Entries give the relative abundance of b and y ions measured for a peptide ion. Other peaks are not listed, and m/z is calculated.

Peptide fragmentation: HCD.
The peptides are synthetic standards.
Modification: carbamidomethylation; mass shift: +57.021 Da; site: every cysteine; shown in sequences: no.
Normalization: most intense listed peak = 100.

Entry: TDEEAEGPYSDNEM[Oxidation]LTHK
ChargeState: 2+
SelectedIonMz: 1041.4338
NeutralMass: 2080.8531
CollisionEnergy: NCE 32
No.|m/z|Height|ion
1|1407.621|100.00|y12
2|346.124|71.00|b3
3|217.082|64.99|b2
4|1350.599|64.01|y11
5|475.167|52.00|b4
6|1090.483|50.00|y9
7|546.204|37.99|b5
8|385.219|32.01|y3
9|284.172|29.00|y2
10|1536.663|29.00|y13
11|675.803|28.00|y11^2
12|888.424|28.00|y7
13|1003.451|26.00|y8
14|704.314|22.00|y12^2
15|498.303|18.99|y4
16|675.247|16.00|b6
17|645.339|14.00|y5
18|732.268|11.00|b7
19|1253.547|11.00|y10
20|1607.701|11.00|y14
21|804.354|9.00|y14^2
22|147.113|8.00|y1
23|768.835|8.00|y13^2
24|774.381|7.00|y6
25|933.397|6.00|y16^2

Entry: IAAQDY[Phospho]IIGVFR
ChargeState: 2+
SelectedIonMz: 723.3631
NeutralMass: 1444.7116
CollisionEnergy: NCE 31
No.|m/z|Height|ion
1|478.277|100.00|y4
2|1062.502|100.00|y8
3|591.361|56.01|y5
4|185.128|50.00|b2
5|322.187|41.99|y2
6|947.475|37.99|y7
7|704.445|30.00|y6
8|1261.598|30.00|y10
9|595.784|21.00|y9^2
10|631.302|16.00|y10^2
11|256.166|13.00|b3
12|175.119|10.00|y1
13|1332.635|10.00|y11
14|421.256|9.00|y3
15|742.281|9.00|b6
16|855.365|6.00|b7
17|384.224|4.00|b4
18|666.821|4.00|y11^2
19|499.251|3.00|b5
20|531.755|2.00|y8^2
21|1190.561|2.00|y9
22|968.449|1.00|b8
23|1025.470|1.00|b9

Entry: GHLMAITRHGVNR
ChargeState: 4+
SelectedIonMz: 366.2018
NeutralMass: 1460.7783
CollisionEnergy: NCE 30
No.|m/z|Height|ion
1|420.233|100.00|y7^2
2|512.294|49.00|y9^2
3|308.172|43.99|b3
4|195.088|41.99|b2
5|476.775|34.01|y8^2
6|175.119|32.01|y1
7|445.252|18.01|y4
8|510.249|17.00|b5
9|577.814|17.00|y10^2
10|289.162|15.00|y2
11|582.311|15.00|y5
12|439.212|12.00|b4
13|291.659|9.00|y5^2
14|369.710|7.00|y6^2
15|388.230|3.00|y3
16|440.745|3.00|b8^2
17|509.274|3.00|b9^2
18|634.356|3.00|y11^2
19|280.491|2.00|y7^3
20|318.186|2.00|y8^3

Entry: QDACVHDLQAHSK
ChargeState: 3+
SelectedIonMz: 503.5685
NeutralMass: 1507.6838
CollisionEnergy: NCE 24
No.|m/z|Height|ion
1|633.306|100.00|y11^2
2|517.773|79.98|y9^2
3|597.788|68.02|y10^2
4|690.820|56.98|y12^2
5|468.238|56.01|y8^2
6|442.241|28.00|y4
7|570.299|24.00|y5
8|798.410|21.00|y7
9|234.145|18.99|y2
10|315.130|16.00|b3
11|342.195|15.00|y6^2
12|244.093|12.00|b2
13|681.796|12.00|b12^2
14|683.383|10.00|y6
15|371.204|8.00|y3
16|935.469|7.00|y8
17|147.113|6.00|y1
18|356.148|6.00|b6^2
19|399.709|6.00|y7^2
20|285.653|4.00|y5^2
21|221.624|3.00|y4^2
22|413.661|3.00|b7^2
23|939.399|3.00|b8
24|470.203|2.00|b8^2
25|534.232|2.00|b9^2
26|638.280|2.00|b11^2
27|1034.538|2.00|y9
28|186.106|1.00|y3^2

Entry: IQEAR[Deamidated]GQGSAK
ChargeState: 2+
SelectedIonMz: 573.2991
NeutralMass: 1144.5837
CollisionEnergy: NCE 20
No.|m/z|Height|ion
1|904.448|100.00|y9
2|242.150|81.01|b2
3|547.283|43.99|y6
4|516.757|33.01|y10^2
5|775.406|23.00|y8
6|371.193|22.00|b3
7|704.369|18.01|y7
8|442.230|13.00|b4
9|599.315|11.00|b5
10|362.203|9.00|y4
11|452.728|5.00|y9^2
12|147.113|3.00|y1
13|218.150|3.00|y2
14|784.395|3.00|b7
15|999.485|3.00|b10
16|305.182|2.00|y3
17|490.262|2.00|y5

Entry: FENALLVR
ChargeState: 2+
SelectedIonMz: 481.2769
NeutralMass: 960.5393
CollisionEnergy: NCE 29
No.|m/z|Height|ion
1|685.436|100.00|y6
2|277.118|29.00|b2
3|500.355|26.00|y4
4|814.478|24.00|y7
5|571.393|22.00|y5
6|387.271|16.00|y3
7|175.119|7.00|y1
8|391.161|7.00|b3
9|274.187|6.00|y2
10|462.198|3.00|b4

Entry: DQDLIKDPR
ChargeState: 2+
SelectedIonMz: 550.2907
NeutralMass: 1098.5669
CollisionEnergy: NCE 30
No.|m/z|Height|ion
1|272.172|100.00|y2
2|828.410|42.99|b7
3|359.120|10.00|b3
4|472.204|10.00|b4
5|175.119|4.00|y1
6|585.288|4.00|b5
7|244.093|3.00|b2
8|628.378|3.00|y5
9|713.383|3.00|b6
10|856.489|3.00|y7
11|515.294|1.00|y4
12|741.462|1.00|y6

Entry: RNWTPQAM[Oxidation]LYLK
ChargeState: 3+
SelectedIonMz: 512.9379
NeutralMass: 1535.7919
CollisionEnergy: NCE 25
No.|m/z|Height|ion
1|558.278|100.00|b4
2|490.268|79.00|y8^2
3|754.417|40.99|y6
4|979.528|31.01|y8
5|457.231|21.00|b3
6|683.380|14.00|y5
7|882.475|11.00|y7
8|279.643|10.00|b4^2
9|271.151|9.00|b2
10|147.113|8.00|y1
11|536.344|8.00|y4
12|427.717|7.00|b7^2
13|783.390|7.00|b6
14|260.197|6.00|y2
15|423.260|6.00|y3
16|328.169|4.00|b5^2
17|377.712|4.00|y6^2
18|392.198|4.00|b6^2
19|501.235|4.00|b8^2
20|557.777|3.00|b9^2
21|854.427|3.00|b7
22|229.119|2.00|b3^2
23|540.792|2.00|y9^2
24|639.308|2.00|b10^2
25|1001.462|1.00|b8

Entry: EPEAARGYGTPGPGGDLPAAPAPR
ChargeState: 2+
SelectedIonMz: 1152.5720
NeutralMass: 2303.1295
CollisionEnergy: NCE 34
No.|m/z|Height|ion
1|1088.051|100.00|y23^2
2|792.473|97.02|y8
3|1512.671|43.99|b16
4|975.003|24.00|y21^2
5|1272.670|23.00|y14
6|679.389|15.00|y7
7|440.262|13.00|y4
8|654.321|7.00|b6
9|1118.595|7.00|y12
10|1430.739|7.00|y16
11|272.172|6.00|y2
12|1032.474|6.00|b10
13|1650.823|6.00|y18
14|636.838|5.00|y14^2
15|1625.755|5.00|b17
16|175.119|4.00|y1
17|511.299|4.00|y5
18|1039.524|4.00|y22^2
19|1175.617|3.00|y13
20|1373.717|3.00|y15
21|1593.802|3.00|y17
22|1864.882|3.00|b20
23|343.209|2.00|y3
24|498.219|2.00|b5
25|582.336|2.00|y6
26|907.500|2.00|y9

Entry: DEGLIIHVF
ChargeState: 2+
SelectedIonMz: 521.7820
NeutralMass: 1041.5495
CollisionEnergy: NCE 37
No.|m/z|Height|ion
1|245.077|100.00|b2
2|302.098|97.02|b3
3|402.214|77.00|y3
4|515.298|23.00|y4
5|166.086|22.00|y1
6|628.382|17.00|y5
7|415.182|12.00|b4
8|798.487|11.00|y7
9|265.155|10.00|y2
10|528.266|2.00|b5
11|741.466|2.00|y6
12|778.409|2.00|b7